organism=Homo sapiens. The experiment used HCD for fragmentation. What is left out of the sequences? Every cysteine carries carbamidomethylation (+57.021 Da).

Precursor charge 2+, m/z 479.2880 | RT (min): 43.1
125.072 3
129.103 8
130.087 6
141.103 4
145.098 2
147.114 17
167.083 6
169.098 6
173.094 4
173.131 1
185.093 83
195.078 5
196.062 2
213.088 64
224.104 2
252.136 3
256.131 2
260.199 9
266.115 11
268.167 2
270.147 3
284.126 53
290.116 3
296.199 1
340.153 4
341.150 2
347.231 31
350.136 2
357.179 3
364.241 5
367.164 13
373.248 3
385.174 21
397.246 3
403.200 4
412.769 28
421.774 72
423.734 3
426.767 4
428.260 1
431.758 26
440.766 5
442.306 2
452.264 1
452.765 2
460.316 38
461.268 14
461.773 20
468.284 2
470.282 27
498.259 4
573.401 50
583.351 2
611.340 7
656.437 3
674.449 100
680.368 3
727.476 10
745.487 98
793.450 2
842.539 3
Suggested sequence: N[+0.9840]PATLLSLK
Assignment confidence: firm
Modified residues: deamidation on N1
Molecular formula: C43H76N10O14
Calculated monoisotopic mass: 956.5542 Da
Matched intensity: 88%
Bond coverage: 8 of 8
From protein: SHC-transforming protein 4 (SHC4, Q6S5L8)
Residues: 97-105
Species: Homo sapiens
Observed mass: 956.561 Da
Residues the ladder does not order: none
Fragment annotation: 674.449 (y6+); 745.487 (y7+); 185.093 (a2+); 421.774 (y8++); 213.088 (b2+); 284.126 (b3+); 573.401 (y5+); 460.316 (y4+); 347.231 (y3+); 412.769 (y8-H2O++); 470.282 (precursor-H2O++); 385.174 (b4+); 147.114 (y1+); 367.164 (b4-H2O+); 266.115 (b3-H2O+); 727.476 (y7-H2O+); 260.199 (y2+); 129.103 (y1-H2O+); 611.340 (b6+); 169.098 (PA internal); 130.087 (y1-NH3+); 195.078 (b2-H2O+); 364.241 (y7-H2O++); 498.259 (b5+); 141.103 (PA-CO internal); 173.094 (AT internal); 656.437 (y6-H2O+); 357.179 (a4+); 373.248 (y7++); 252.136 (PAT-H2O internal); 842.539 (y8+); 270.147 (PAT internal); 680.368 (b7-H2O+); 793.450 (b8-H2O+); 196.062 (b2-NH3+); 256.131 (a3+); 145.098 (AT-CO internal); 583.351 (a6+); 442.306 (y4-H2O+)